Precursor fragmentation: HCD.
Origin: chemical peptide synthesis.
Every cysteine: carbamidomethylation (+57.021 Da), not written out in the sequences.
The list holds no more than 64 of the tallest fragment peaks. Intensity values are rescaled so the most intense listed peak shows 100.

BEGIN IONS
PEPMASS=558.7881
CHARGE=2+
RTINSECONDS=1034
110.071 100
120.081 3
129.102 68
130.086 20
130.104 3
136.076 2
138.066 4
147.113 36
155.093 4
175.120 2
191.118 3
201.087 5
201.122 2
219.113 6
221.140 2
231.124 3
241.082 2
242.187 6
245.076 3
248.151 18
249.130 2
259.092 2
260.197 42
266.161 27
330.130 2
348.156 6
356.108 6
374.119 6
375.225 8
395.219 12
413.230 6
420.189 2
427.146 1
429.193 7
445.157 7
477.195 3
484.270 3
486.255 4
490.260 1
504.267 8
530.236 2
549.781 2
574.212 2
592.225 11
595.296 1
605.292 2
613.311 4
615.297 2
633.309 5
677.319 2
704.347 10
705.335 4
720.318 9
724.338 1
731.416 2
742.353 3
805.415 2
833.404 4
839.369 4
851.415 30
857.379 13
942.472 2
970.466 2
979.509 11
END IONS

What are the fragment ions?
147.113: y1 +K | 260.197: y2 +L | 375.225: y3 +D | 504.267: y4 +E | 633.309: y5 +E | 704.347: y6 +A | 851.415: y7 +F | 979.509: y8 +K | 490.260: y8++ | 266.161: b2 +HK | 413.230: b3 +F | 484.270: b4 +A | 613.311: b5 +E | 742.353: b6 +E | 857.379: b7 +D | 429.193: b7++ | 970.466: b8 +L | 129.102: y1-H2O | 130.086: y1-NH3 | 242.187: y2-H2O | 486.255: y4-H2O | 615.297: y5-H2O | 833.404: y7-H2O | 248.151: b2-H2O | 395.219: b3-H2O | 595.296: b5-H2O | 724.338: b6-H2O | 839.369: b7-H2O | 420.189: b7-H2O++ | 942.472: a8 | 549.781: prec-H2O++ | 191.118: internal FA-CO | 201.087: internal AE | 219.113: internal FA | 241.082: internal EE-H2O | 245.076: internal ED | 259.092: internal EE | 330.130: internal AEE | 348.156: internal FAE | 356.108: internal EED-H2O | 374.119: internal EED | 445.157: internal AEED | 477.195: internal FAEE | 110.071: immonium H | 120.081: immonium F | 130.104: y1-H2O isotope

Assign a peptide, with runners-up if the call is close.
{"HKFAEEDLK": "almost certain"}

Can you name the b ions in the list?
b2, b3, b4, b5, b6, b7 and b8.